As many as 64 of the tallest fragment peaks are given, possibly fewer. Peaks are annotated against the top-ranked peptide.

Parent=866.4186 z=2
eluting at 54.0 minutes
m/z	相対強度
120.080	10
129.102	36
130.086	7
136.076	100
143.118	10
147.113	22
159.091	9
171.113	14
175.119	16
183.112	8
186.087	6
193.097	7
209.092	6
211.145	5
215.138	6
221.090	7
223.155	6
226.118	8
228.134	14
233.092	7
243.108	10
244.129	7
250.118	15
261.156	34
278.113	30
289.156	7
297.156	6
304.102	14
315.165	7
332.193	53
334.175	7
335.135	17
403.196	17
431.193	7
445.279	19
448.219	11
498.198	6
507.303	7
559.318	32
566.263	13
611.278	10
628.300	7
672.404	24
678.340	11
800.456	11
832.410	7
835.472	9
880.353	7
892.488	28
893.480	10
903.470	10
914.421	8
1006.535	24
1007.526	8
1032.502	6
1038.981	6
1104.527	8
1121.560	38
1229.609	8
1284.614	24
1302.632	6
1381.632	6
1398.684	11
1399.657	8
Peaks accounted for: {"147.113": "y(1)", "261.156": "y(2)", "332.193": "y(3)", "445.279": "y(4)", "559.318": "y(5)", "672.404": "y(6)", "835.472": "y(7)", "892.488": "y(8)", "1006.535": "y(9)", "1121.560": "y(10)", "1284.614": "y(11)", "1398.684": "y(12)", "171.113": "b(2)", "334.175": "b(3)", "448.219": "b(4)", "611.278": "b(5)", "129.102": "y(1)-H2O", "130.086": "y(1)-NH3", "244.129": "y(2)-NH3", "315.165": "y(3)-NH3", "1104.527": "y(10)-NH3", "1381.632": "y(12)-NH3", "431.193": "b(4)-NH3", "880.353": "b(8)-NH3", "143.118": "a(2)", "186.087": "internal AN", "193.097": "internal GY-CO", "221.090": "internal GY", "228.134": "internal LN", "250.118": "internal YN-CO", "278.113": "internal YN", "335.135": "internal GYN", "498.198": "internal GYNY", "136.076": "Imm-Y"}
Candidate peptides:
#1 LGYNYDNGYLNIANK 0.99
Modified residues: none | Error: -2.2 ppm | Matched intensity: 72% | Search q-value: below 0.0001

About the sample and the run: The biological material was derived from Maribacter sp. MAR_2009_72. The peptides result from digestion with trypsin. For these measurements the instrument was Q Exactive HF and fragmentation was done by HCD.